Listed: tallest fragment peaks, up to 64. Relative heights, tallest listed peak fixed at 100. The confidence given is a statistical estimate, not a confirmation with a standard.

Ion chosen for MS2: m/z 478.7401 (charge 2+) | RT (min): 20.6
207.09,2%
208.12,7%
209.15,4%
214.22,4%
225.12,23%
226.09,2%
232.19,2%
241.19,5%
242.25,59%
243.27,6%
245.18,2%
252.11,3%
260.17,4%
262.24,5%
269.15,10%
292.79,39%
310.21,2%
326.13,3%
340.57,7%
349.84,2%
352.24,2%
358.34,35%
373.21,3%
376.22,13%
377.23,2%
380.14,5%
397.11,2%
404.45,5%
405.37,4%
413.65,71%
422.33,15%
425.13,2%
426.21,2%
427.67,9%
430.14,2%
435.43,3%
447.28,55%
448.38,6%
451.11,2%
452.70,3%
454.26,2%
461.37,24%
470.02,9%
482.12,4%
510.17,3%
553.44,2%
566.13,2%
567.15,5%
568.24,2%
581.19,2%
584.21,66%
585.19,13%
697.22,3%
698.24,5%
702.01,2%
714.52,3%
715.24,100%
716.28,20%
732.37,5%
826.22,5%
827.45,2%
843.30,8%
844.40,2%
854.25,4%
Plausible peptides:
* LQMHANSR (prob. 0.99)
Formula: C38H65N15O12S
Calculated mass: 955.4658 Da
Precursor error: -0.1 ppm
Cleavages seen: 6 of 7
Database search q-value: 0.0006
Species: Bacillus subtilis
Peaks accounted for:
207.09,2% [?]
208.12,7% [?]
209.15,4% [?]
214.22,4% [a2]
225.12,23% [b2-17]
226.09,2% [?]
232.19,2% [?]
241.19,5% [?]
242.25,59% [b2]
243.27,6% [?]
245.18,2% [y2-17]
252.11,3% [?]
260.17,4% [?]
262.24,5% [y2]
269.15,10% [?]
292.79,39% [y5^2+]
310.21,2% [?]
326.13,3% [?]
340.57,7% [?]
349.84,2% [?]
352.24,2% [?]
358.34,35% [y6^2+]
373.21,3% [b3]
376.22,13% [y3]
377.23,2% [y3 M+1]
380.14,5% [?]
397.11,2% [?]
404.45,5% [?]
405.37,4% [?]
413.65,71% [?]
422.33,15% [y7^2+]
425.13,2% [?]
426.21,2% [?]
427.67,9% [?]
430.14,2% [y4-17]
435.43,3% [?]
447.28,55% [y4]
448.38,6% [y4 M+1]
451.11,2% [?]
452.70,3% [?]
454.26,2% [?]
461.37,24% [?]
470.02,9% [prec-18^2+]
482.12,4% [?]
510.17,3% [b4]
553.44,2% [?]
566.13,2% [?]
567.15,5% [y5-17]
568.24,2% [y5-17 M+1]
581.19,2% [?]
584.21,66% [y5]
585.19,13% [y5 M+1]
697.22,3% [y6-18]
698.24,5% [y6-17]
702.01,2% [?]
714.52,3% [?]
715.24,100% [y6]
716.28,20% [y6 M+1]
732.37,5% [?]
826.22,5% [?]
827.45,2% [?]
843.30,8% [y7]
844.40,2% [y7 M+1]
854.25,4% [?]

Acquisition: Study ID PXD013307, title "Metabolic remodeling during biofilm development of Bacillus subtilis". This one is from Bacillus subtilis subsp. subtilis NCIB 3610 = ATCC 6051 = DSM 10. Sample conditions: strain: NCIB 3610; material: pellicle biofilm cells; time: 28 h. Digestion was done with trypsin. Fragmentation was done with HCD. MS2 resolution: low (0.5 m/z tolerance).